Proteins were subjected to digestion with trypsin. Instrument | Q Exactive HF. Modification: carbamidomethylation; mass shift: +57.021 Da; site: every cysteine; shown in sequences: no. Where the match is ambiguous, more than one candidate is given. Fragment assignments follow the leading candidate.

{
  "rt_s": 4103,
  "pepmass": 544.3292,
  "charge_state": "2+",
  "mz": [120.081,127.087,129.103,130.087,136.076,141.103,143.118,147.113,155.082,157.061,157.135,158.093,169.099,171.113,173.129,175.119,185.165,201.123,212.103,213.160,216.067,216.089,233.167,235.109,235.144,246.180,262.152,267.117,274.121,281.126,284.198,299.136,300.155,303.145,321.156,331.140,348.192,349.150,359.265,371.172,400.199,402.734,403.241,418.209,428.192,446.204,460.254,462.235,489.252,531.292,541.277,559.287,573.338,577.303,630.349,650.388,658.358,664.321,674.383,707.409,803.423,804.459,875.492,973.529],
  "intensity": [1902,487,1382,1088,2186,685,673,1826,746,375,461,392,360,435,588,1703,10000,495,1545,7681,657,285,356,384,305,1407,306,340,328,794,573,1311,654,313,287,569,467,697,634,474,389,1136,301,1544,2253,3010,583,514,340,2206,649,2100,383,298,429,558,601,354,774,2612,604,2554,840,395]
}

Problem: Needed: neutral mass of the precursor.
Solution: That works out to 1086.644 Da: (m/z − 1.00728) × 2.

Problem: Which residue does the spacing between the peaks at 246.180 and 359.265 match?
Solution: The two peaks differ by 113.085; this matches leucine or isoleucine (L/I), residue mass 113.084.

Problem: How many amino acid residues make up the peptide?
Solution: The peptide is 11 residues long.

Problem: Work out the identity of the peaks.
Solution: y1 +K (147.113), y2 +V (246.180), y3 +I (359.265), y6 +GSF (650.388), y7 +G (707.409), y8 +P (804.459), y8^2+ (402.734), y9 +A (875.492), b2 +VL (213.160), b3 +A (284.198), y1-H2O (129.103), y1-NH3 (130.087), a2 (185.165), PG-CO internal (127.087), AP-CO internal (141.103), PG internal (155.082), AP internal (169.099), PGG internal (212.103), SF internal (235.109), PGGS internal (299.136), SFI internal (348.192), GGSF internal (349.150), PGGSF internal (446.204), PGGSFI internal (559.287), imm(F) (120.081)

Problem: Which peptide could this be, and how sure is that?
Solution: VLAPGGSFIVK, probability 0.99

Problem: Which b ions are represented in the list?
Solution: b2 and b3.

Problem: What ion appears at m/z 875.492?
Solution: What appears at m/z 875.492 is y9, namely the last 9 residues (APGGSFIVK), charge 1+.

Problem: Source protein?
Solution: Ribosomal RNA large subunit methyltransferase E (rlmE, B4F2B2, Proteus mirabilis), residues 154 to 164.